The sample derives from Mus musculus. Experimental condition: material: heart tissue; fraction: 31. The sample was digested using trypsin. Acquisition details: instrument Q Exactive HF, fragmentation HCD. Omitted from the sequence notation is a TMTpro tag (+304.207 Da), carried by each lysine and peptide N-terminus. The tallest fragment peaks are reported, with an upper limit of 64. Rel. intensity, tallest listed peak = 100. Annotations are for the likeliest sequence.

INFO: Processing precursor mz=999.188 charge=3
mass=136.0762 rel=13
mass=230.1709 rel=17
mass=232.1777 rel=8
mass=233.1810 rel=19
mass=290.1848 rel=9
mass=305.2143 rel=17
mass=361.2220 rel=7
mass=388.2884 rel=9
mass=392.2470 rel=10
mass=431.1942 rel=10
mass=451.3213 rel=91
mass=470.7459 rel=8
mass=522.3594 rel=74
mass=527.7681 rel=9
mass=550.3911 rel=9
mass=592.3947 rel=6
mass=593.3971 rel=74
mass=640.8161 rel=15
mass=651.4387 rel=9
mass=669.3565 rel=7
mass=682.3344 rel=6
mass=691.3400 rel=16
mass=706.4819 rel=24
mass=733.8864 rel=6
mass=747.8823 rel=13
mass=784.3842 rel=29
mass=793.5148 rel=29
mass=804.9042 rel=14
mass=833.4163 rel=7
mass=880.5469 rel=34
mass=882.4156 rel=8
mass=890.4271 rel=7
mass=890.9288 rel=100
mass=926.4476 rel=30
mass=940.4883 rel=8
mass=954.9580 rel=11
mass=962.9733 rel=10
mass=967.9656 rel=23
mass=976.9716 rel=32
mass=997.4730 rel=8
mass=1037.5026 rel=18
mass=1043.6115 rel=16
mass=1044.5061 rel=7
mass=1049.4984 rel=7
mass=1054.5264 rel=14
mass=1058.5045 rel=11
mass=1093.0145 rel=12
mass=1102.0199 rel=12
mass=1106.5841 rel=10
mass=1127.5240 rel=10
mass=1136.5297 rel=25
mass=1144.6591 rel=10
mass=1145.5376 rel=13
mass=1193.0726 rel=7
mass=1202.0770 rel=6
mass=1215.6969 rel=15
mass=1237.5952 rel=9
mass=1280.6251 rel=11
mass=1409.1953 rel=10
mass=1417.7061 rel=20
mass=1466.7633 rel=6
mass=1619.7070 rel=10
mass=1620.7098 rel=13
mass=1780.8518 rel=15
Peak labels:
451.3213	y1 +K
522.3594	y2 +A
593.3971	y3 +A
706.4819	y4 +L
793.5148	y5 +S
880.5469	y6 +S
1043.6115	y7 +Y
1144.6591	y8 +T
1215.6969	y9 +A
1106.5841	y18^2
392.2470	b1 +S
669.3565	b3 +YN
784.3842	b4 +D
940.4883	b5 +R
470.7459	b5^2
1054.5264	b6 +N
527.7681	b6^2
1280.6251	b8 +PE
640.8161	b8^2
691.3400	b9^2 +T
747.8823	b10^2 +L
804.9042	b11^2 +N
833.4163	b12^2 +G
1780.8518	b13 +D
890.9288	b13^2
926.4476	b14^2 +A
976.9716	b15^2 +T
1058.5045	b16^2 +Y
1102.0199	b17^2 +S
1145.5376	b18^2 +S
1202.0770	b19^2 +L
1237.5952	b20^2 +A
1037.5026	b6-17
682.3344	b9-18^2
882.4156	b13-17^2
967.9656	b15-18^2
1049.4984	b16-18^2
1093.0145	b17-18^2
1136.5297	b18-18^2
1193.0726	b19-18^2
136.0762	immonium Y
305.2143	whole tag
Sequences that fit:
- SYNDRNPETLNGDATYSSLAAK: firm, 99%
Modifications: only the fixed ones | Elemental formula: C116[13C]14H205N31[15N]4O45 | Calculated monoisotopic mass: 2994.5180 Da | Explained intensity: 81% | Bond coverage: 19 of 21 | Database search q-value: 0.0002 | From protein: Sorbin and SH3 domain-containing protein 2 (Sorbs2, Q3UTJ2) | Residues: 47-68 | Species: Mus musculus